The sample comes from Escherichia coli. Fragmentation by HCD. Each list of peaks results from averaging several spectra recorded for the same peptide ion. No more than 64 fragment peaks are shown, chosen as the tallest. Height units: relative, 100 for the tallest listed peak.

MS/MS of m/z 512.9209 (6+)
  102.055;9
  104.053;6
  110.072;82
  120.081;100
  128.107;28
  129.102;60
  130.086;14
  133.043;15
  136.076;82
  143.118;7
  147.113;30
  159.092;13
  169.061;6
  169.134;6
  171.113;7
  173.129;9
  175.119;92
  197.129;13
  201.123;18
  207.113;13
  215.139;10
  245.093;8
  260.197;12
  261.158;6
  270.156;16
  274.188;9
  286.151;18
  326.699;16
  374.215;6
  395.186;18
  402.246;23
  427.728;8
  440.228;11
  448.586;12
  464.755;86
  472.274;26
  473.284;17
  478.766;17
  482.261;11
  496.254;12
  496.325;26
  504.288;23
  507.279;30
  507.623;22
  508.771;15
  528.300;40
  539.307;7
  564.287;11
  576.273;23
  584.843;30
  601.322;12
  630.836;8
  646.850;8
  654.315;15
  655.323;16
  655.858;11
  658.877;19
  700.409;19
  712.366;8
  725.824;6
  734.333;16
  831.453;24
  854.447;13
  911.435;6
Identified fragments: 175.12 (y1 +R), 274.19 (y2 +V), 402.25 (y3 +Q), 539.31 (y4 +H), 270.16 (y4(2+)), 326.70 (y5(2+) +I), 854.45 (y7 +SD), 427.73 (y7(2+)), 496.25 (y8(2+) +H), 576.27 (y9(2+) +C(cam)), 654.32 (y11(2+) +GV), 734.33 (y12(2+) +C(cam)), 286.15 (b2 +RE), 440.23 (b4 +PG), 395.19 (b7(2+) +PHD), 508.77 (b9(2+) +VK), 725.82 (y12-NH3(2+)), 102.06 (imm E), 110.07 (imm H), 133.04 (imm C(cam)), 136.08 (imm Y)
Proposed peptide: REPGPHDVKIEIAYC(cam)GVC(cam)HSDIHQVR [almost certain, 99%]
Modified residues: carbamidomethylation on C15 and carbamidomethylation on C18 | Molecular formula: C131H206N42O40S2 | Theoretical neutral mass: 3071.4818 Da | Order not fixed by the main ion series: R1-E2, P3-G4, P5-D7, V8-K9, I10-Y14, G16-V17, S20-D21